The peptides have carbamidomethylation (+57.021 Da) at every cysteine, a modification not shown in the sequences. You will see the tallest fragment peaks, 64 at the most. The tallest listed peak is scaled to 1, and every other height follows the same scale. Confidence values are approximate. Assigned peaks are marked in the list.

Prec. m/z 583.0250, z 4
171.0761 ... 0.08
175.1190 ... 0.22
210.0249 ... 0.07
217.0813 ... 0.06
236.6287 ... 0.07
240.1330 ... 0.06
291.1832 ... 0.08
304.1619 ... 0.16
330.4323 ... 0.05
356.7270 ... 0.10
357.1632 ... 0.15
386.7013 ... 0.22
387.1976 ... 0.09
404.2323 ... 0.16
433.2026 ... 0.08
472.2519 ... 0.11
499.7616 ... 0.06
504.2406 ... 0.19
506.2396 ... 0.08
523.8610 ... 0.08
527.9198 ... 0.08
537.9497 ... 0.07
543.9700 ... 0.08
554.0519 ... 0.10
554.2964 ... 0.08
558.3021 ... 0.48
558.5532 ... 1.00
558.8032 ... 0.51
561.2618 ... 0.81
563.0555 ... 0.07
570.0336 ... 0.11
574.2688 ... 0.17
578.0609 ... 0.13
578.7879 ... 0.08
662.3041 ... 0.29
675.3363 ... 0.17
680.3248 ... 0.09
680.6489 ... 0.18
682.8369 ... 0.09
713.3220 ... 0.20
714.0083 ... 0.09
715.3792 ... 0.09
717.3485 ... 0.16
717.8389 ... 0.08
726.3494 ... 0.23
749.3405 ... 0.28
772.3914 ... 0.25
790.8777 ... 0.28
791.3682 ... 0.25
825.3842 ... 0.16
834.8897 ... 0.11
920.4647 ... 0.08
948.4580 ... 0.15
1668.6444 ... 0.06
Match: unassigned
Precursor neutral mass: 2328.071 Da

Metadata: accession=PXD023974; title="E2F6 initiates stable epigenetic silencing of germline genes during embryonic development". The sample comes from Mus musculus. Experimental condition: strain: E14TG2a embryonic stem cells; material: nuclear extract; genotype: 3xHA-E2F6 expressing; treatment: anti-HA immunoprecipitation. Instrument of acquisition: Q Exactive Plus.